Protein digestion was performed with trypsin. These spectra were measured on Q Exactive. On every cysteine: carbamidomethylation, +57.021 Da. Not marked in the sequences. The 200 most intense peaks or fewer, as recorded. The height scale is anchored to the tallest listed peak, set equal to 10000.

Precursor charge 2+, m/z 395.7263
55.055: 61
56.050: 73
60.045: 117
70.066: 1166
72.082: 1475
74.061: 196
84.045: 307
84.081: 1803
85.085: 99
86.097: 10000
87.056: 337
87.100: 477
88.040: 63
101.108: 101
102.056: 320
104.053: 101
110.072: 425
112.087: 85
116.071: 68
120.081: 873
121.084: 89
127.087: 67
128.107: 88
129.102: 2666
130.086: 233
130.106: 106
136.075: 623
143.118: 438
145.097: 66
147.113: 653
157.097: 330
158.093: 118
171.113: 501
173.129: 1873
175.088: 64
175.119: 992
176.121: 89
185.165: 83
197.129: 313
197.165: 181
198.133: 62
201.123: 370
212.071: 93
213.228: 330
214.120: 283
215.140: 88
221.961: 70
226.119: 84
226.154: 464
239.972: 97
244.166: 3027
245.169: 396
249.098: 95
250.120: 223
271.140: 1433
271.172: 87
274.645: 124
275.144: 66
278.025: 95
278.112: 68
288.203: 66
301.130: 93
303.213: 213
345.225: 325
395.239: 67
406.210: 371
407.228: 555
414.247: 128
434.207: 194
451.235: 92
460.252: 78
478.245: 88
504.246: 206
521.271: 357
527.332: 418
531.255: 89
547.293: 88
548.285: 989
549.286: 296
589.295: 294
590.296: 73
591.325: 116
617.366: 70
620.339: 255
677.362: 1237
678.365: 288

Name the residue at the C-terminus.
Residue: lysine (K).

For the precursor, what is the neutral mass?
It comes to 789.438 Da, via (m/z − 1.00728) × 2.

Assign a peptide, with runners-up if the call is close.
LGVNYPK
Estimated confidence: very strong
Other possibilities: n/a

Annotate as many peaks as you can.
86.097 (imm(L/I)), 244.166 (y2), 129.102 (y1-H2O), 84.081 (imm(K-NH3)), 72.082 (imm(V)), 271.140 (internal GVN), 677.362 (y6), 70.066 (imm(P)), 147.113 (y1), 136.075 (imm(Y)), 407.228 (y3), 171.113 (b2), 87.100 (imm(L/I) M+1), 226.154 (y2-H2O), 143.118 (a2), 245.169 (y2 M+1), 521.271 (y4), 87.056 (imm(N)), 157.097 (internal GV), 678.365 (y6 M+1), 214.120 (internal VN), 620.339 (y5), 130.086 (y1-NH3), 250.120 (internal NY-CO), 504.246 (y4-NH3), 130.106 (y1-H2O M+1), 101.108 (imm(K)), 85.085 (imm(K-NH3) M+1), 547.293 (b5), 278.112 (internal NY)

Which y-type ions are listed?
y1, y2, y3, y4, y5 and y6.

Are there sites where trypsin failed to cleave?
It has none.